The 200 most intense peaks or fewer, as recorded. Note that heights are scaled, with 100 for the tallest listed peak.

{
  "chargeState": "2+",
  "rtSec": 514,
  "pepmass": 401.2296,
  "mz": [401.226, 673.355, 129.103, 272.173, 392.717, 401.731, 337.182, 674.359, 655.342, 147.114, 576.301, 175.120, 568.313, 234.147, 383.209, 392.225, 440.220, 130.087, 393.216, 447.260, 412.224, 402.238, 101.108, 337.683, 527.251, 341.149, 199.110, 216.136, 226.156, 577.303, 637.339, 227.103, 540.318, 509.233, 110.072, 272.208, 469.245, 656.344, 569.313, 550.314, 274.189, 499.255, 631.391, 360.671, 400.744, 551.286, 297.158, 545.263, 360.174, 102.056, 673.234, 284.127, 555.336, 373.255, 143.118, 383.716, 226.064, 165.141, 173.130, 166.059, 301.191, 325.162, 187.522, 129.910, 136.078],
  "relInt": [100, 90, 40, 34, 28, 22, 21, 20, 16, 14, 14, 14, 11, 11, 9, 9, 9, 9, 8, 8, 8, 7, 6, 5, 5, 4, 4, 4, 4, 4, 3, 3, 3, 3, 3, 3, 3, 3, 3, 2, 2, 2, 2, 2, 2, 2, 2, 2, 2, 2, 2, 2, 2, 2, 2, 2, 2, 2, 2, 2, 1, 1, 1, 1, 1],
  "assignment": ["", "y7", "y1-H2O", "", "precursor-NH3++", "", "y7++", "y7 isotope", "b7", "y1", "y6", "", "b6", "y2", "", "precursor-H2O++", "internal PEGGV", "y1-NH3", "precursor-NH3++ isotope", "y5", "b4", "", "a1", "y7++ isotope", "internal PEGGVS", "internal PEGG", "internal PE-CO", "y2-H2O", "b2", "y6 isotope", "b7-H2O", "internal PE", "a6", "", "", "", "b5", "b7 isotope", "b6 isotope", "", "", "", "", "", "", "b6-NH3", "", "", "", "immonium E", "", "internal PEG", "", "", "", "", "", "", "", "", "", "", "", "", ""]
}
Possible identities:
- KPEGGVSK	0.99
Modified residues: none
Formula: C34H60N10O12
Calculated monoisotopic mass: 800.4392 Da
Precursor error: +6.8 ppm
Share of listed intensity explained: 61%
Bond coverage: 7 of 7
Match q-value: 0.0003
Precursor neutral mass: 800.445 Da
Peptide ends: one end was not made by the enzyme
Stretches of unproven order: none

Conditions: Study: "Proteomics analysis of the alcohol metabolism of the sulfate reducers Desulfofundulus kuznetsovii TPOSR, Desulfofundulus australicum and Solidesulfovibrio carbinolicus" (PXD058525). Sample details: material: cells; genotype: wild type; treatment: electron donor: methanol; dose: 20 mM; medium: sulfate basal medium with cobalt and vitamin B12; time: mid-exponential phase. The proteins had been digested by trypsin. Instrument: Orbitrap Exploris 480, HCD.